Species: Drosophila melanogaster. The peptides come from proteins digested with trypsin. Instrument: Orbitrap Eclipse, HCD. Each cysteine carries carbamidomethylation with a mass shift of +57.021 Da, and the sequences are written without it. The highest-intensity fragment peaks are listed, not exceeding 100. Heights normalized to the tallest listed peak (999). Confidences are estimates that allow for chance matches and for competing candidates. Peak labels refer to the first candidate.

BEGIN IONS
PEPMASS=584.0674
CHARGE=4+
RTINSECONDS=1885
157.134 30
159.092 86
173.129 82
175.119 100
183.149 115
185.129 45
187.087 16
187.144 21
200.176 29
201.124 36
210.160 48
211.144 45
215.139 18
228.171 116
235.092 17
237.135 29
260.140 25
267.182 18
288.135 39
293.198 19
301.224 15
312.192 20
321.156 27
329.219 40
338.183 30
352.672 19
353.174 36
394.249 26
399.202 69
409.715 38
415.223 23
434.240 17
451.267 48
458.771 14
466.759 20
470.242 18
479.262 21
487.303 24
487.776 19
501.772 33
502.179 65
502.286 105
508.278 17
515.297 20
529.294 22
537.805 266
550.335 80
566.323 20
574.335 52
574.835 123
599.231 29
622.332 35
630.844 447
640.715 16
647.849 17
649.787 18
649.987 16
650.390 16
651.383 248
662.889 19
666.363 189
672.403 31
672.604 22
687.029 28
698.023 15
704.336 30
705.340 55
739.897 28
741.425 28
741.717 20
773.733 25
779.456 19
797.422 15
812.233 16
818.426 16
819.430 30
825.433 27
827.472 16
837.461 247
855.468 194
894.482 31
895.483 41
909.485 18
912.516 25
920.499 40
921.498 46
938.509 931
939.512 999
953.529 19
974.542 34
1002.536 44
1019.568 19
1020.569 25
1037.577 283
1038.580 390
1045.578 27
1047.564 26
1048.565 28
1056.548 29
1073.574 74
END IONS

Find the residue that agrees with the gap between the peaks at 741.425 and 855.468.
A gap of 114.043 fits asparagine (N), residue mass 114.043.

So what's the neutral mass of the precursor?
2332.240 Da; that is (m/z − 1.00728) times 4.

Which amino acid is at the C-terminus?
That is arginine (R).

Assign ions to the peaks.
[(175.119, "y(1)"), (394.249, "y(7)^2+"), (458.771, "y(8)^2+"), (502.286, "y(9)^2+"), (537.805, "y(10)^2+"), (630.844, "y(11)^2+"), (666.363, "y(12)^2+"), (739.897, "y(13)^2+"), (825.433, "y(15)^2+"), (185.129, "b(2)"), (741.425, "b(7)"), (855.468, "b(8)"), (1002.536, "b(9)"), (501.772, "b(9)^2+"), (1073.574, "b(10)"), (529.294, "y(10)-NH3^2+"), (622.332, "y(11)-NH3^2+"), (837.461, "b(8)-H2O"), (1056.548, "b(10)-NH3"), (157.134, "a(2)"), (827.472, "a(8)"), (974.542, "a(9)"), (1045.578, "a(10)"), (159.092, "imm W")]

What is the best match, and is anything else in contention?
ALRLETGNFAWASEGVARKTR
Probability correct: 0.99
Likely also present: KVTWTVLYR/2 at m/z 583.34, with b(2) 228.171, b(3) 329.219, y(2) 338.183, y(3) 451.267, b(4) 515.297, y(4) 550.335, y(5) 651.383, y(7) 938.509, y(8) 1037.577